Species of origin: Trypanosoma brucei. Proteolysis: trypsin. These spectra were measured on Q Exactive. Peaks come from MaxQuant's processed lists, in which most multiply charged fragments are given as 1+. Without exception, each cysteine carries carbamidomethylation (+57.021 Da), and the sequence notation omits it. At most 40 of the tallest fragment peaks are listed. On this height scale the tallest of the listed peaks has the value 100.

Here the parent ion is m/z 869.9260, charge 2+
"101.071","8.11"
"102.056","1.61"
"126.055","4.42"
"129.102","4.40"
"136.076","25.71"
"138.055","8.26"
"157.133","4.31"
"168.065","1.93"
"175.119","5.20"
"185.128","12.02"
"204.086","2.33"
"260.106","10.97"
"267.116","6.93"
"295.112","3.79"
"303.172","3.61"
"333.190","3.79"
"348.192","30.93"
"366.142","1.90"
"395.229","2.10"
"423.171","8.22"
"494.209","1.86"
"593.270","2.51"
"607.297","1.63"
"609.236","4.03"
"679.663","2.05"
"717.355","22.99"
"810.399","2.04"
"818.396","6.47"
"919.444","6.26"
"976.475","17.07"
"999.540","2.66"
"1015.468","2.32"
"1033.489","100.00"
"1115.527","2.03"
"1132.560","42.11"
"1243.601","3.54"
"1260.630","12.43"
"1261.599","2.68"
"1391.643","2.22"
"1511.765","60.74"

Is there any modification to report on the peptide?
The answer is no.

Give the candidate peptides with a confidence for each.
AIYMQVGGTTPTGEASR [high]

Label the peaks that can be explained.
[(175.119, "y1"), (333.190, "y3"), (717.355, "y7"), (818.396, "y8"), (919.444, "y9"), (976.475, "y10"), (1033.489, "y11"), (1132.560, "y12"), (1260.630, "y13"), (1391.643, "y14"), (185.128, "b2"), (348.192, "b3"), (607.297, "b5"), (1015.468, "y11-H2O"), (1115.527, "y12-NH3"), (1243.601, "y13-NH3"), (157.133, "a2"), (260.106, "int(MQ)"), (267.116, "int(YM-CO)"), (295.112, "int(YM)"), (423.171, "int(YMQ)"), (101.071, "Q immonium"), (102.056, "E immonium"), (136.076, "Y immonium")]

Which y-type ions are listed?
y1, y3, y7, y8, y9, y10, y11, y12, y13 and y14.